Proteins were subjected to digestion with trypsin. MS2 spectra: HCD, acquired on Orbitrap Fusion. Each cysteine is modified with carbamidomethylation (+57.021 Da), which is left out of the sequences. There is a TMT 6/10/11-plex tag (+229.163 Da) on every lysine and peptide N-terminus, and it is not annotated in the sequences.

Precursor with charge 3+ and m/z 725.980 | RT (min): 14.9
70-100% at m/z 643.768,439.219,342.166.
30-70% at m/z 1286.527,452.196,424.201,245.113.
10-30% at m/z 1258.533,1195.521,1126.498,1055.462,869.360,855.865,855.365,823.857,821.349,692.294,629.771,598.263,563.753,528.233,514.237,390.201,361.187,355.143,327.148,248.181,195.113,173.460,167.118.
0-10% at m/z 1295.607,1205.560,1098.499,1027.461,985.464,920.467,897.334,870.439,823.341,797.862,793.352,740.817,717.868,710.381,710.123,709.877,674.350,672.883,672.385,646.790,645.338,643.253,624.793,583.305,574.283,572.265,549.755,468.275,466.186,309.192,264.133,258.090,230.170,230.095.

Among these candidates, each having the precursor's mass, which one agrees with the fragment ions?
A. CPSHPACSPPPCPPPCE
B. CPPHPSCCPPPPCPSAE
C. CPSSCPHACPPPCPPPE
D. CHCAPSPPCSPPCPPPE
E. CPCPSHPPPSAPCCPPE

CPSSCPHACPPPCPPPE, labeled C. Count of matched b and y ions: 4 for A, 2 for B, 18 for C, 10 for D and 3 for E.

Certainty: confident
Ions assigned: 167.118 [internal PP-CO], 195.113 [internal PP], 230.095 [internal CP-CO], 230.170 [intact tag], 245.113 [y(2)], 258.090 [internal CP], 342.166 [y(3)], 355.143 [internal CPP], 390.201 [b(1)], 439.219 [y(4)], 452.196 [internal CPPP], 466.186 [internal CPHA], 528.233 [b(7)^2], 563.753 [b(8)^2], 574.283 [b(3)], 629.771 [y(11)^2], 643.768 [b(9)^2], 692.294 [b(10)^2], 740.817 [b(11)^2], 793.352 [y(7)], 821.349 [b(5)], 869.360 [b(13)^2], 1027.461 [a(7)], 1055.462 [b(7)], 1098.499 [a(8)], 1126.498 [b(8)], 1258.533 [y(11)], 1286.527 [b(9)]